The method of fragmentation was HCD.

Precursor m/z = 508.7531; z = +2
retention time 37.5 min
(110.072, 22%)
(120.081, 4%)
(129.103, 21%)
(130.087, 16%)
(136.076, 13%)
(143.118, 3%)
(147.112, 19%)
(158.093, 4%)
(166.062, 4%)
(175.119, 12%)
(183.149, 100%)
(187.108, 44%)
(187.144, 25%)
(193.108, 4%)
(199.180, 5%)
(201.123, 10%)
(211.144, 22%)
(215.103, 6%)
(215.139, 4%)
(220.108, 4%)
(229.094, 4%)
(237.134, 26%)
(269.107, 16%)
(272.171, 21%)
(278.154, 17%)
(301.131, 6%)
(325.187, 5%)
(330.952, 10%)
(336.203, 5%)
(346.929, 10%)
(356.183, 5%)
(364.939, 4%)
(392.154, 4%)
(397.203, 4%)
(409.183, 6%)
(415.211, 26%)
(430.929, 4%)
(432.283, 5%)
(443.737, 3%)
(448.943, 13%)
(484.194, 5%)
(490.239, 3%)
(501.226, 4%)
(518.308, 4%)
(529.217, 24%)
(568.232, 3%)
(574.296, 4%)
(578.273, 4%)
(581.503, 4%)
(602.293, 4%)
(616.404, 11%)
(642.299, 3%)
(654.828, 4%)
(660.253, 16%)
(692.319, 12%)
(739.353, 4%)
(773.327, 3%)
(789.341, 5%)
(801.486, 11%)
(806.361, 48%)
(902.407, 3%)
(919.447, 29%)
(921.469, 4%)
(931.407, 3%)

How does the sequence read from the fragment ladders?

The neutral mass is 1015.492 Da for the 2+ precursor at m/z 508.7531.

y ions, from the C-terminus, starting at water plus a proton (19.018):
y1 147.112: +128.094 = K
y2 278.154: +131.042 = M
y3 415.211: +137.057 = H
y4 578.273: +163.062 = Y
y5 692.319: +114.046 = N
y6 806.361: +114.042 = N
y7 919.447: +113.086 = L/I
Subtracting the last y ion from MH+: 97.05 = P

The b series goes from the N-terminus, and its starting value is a proton (1.007):
b2 211.144: +210.137 = perhaps L/I + P (order unknown)
b3 325.187: +114.043 = N
b5 602.293: +277.106 = perhaps N + Y (order unknown)
b6 739.353: +137.060 = H
Delta (MH+ - H2O - last b): 259.14 = perhaps K + M (order unknown)

PLNNYHMK is the matched peptide, and its calculated mass is 1015.491 Da. Telling L from I takes more than these masses.

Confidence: firm, 99%
Fragment annotation:
y1+	147.11
y2+	278.15
y3+	415.21
y4+	578.27
y5+	692.32
y6+	806.36
y7+	919.45
b2+	211.14
b3+	325.19
b5+	602.29
b6+	739.35
y1-H2O+	129.10
y1-NH3+	130.09
y3-H2O+	397.20
y6-NH3+	789.34
y7-NH3+	902.41
a2+	183.15
a5+	574.30
int. NN	229.09
int. HM	269.11
int. YH	301.13
int. NNY	392.15
int. NNYH	529.22
Imm-H	110.07
Imm-Y	136.08